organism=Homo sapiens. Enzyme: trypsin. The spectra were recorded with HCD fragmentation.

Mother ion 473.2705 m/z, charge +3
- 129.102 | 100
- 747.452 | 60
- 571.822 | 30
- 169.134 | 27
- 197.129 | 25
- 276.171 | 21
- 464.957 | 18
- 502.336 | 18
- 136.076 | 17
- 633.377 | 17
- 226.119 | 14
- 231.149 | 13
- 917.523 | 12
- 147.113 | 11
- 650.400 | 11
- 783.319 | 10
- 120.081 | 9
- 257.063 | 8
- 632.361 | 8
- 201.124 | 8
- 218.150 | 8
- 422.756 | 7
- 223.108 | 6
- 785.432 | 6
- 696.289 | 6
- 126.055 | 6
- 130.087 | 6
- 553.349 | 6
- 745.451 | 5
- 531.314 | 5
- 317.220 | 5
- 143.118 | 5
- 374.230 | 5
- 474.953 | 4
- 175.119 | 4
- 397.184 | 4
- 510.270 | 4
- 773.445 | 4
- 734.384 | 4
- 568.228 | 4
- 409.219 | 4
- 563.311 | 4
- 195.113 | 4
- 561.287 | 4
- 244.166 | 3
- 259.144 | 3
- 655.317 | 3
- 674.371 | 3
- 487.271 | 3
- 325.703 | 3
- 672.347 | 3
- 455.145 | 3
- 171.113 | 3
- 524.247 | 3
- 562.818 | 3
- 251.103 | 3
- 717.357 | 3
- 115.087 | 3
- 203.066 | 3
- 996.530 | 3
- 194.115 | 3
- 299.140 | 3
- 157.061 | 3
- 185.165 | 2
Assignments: 147.113: y1 +K, 218.150: y2 +A, 317.220: y3 +V, 502.336: y5 +GK, 633.377: y6 +M, 917.523: y9 +GNI, 571.822: y11^2 +PQ, 276.171: b2 +FK, 672.347: b6, 785.432: b7 +I, 129.102: y1-18, 130.087: y1-17, 201.124: y2-17, 563.311: y11-17^2, 259.144: b2-17, 655.317: b6-17, 397.184: internal PQGN, 510.270: internal PQGNI, 120.081: imm. F
Call: FKPQGNIMGKVAK, very high
Modified residues: none
Theoretical neutral mass: 1416.7911 Da
Error: -1.0 ppm
Bonds covered: 8 of 12
Source protein: Solute carrier family 15 member 1 (SLC15A1, P46059)
Position in protein: 226-238
Protein's organism: Homo sapiens
Precursor neutral mass: 1416.790 Da
Order not shown by the fragments: F1-K2, P3-Q4, G5-N6, G9-K10